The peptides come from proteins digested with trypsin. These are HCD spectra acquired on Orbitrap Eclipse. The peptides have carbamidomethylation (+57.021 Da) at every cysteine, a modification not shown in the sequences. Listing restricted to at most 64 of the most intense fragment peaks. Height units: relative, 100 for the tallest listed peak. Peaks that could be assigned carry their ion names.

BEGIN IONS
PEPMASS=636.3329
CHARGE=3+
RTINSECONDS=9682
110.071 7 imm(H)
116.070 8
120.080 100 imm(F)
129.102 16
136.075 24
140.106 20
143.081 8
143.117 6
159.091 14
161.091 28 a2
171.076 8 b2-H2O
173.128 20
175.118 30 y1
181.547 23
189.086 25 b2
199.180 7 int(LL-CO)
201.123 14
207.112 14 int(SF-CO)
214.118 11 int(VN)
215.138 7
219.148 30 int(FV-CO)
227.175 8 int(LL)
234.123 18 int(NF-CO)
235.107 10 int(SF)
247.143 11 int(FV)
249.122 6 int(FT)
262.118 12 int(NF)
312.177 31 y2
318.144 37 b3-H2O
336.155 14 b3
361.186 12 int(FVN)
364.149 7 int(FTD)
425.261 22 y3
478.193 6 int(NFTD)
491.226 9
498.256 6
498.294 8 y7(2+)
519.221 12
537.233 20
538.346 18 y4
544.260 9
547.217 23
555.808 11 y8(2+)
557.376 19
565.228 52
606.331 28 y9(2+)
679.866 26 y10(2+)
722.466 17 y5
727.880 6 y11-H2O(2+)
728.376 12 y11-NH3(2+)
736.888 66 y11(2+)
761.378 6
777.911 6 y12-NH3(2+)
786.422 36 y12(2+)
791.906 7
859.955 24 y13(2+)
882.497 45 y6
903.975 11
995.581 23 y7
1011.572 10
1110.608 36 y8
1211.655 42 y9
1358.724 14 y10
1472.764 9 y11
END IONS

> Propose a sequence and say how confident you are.
TSFVNFTDICK(+56.03)LLHR (good)

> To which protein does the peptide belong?
Eukaryotic translation initiation factor 2 subunit 2 (EIF2S2, P20042, Homo sapiens), residues 217 to 231.